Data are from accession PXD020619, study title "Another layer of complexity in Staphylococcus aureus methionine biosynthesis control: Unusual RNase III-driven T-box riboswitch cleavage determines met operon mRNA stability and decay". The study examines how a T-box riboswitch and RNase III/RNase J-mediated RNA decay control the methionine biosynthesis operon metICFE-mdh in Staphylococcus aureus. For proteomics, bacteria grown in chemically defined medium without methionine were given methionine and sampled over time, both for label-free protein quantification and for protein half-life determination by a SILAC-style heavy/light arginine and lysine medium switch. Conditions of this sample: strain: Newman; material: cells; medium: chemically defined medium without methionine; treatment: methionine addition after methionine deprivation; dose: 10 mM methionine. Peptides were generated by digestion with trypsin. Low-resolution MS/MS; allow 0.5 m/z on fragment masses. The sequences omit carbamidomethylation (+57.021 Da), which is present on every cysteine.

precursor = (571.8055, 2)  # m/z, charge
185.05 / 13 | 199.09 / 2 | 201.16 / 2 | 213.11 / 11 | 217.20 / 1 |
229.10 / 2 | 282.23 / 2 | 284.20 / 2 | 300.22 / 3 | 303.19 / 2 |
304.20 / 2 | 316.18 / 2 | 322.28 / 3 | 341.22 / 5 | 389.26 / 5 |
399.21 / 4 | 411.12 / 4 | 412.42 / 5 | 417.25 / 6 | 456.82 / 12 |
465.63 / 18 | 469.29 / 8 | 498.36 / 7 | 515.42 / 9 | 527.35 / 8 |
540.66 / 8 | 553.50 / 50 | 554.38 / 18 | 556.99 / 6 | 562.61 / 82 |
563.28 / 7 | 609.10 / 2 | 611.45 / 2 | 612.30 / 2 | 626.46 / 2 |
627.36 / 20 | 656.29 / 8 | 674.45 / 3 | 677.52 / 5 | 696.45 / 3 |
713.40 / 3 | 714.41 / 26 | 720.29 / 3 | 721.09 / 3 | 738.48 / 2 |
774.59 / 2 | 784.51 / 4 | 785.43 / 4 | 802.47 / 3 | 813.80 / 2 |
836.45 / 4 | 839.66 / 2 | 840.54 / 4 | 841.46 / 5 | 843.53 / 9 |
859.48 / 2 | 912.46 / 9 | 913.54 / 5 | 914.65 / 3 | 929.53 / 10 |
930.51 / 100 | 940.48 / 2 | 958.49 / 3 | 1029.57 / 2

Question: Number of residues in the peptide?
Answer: It has 12 residues.

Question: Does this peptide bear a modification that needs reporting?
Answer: Yes, the following: a heavy SILAC label on R12.

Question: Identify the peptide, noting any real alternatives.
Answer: IVSESGTGAGVR[Label:13C(6)15N(4)]
Reliability: almost certain, 99%

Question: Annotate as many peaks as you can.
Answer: 185.05 -> y1, 284.20 -> y2, 341.22 -> y3, 412.42 -> y4, 469.29 -> y5, 627.36 -> y7, 714.41 -> y8, 843.53 -> y9, 930.51 -> y10, 465.63 -> y10^2+, 1029.57 -> y11, 515.42 -> y11^2+, 213.11 -> b2, 300.22 -> b3, 674.45 -> b7, 802.47 -> b9, 859.48 -> b10, 958.49 -> b11, 696.45 -> y8-H2O, 912.46 -> y10-H2O, 456.82 -> y10-H2O^2+, 282.23 -> b3-H2O, 498.36 -> b5-H2O, 656.29 -> b7-H2O, 713.40 -> b8-H2O, 784.51 -> b9-H2O, 841.46 -> b10-H2O, 940.48 -> b11-H2O, 562.61 -> precursor-H2O^2+, 913.54 -> y10-H2O isotope

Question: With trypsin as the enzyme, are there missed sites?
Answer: None were missed.

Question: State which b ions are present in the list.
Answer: b2, b3, b7, b9, b10 and b11.

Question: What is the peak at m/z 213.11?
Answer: The ion at m/z 213.11 is b2, corresponding to the first 2 residues (IV), charge 1+.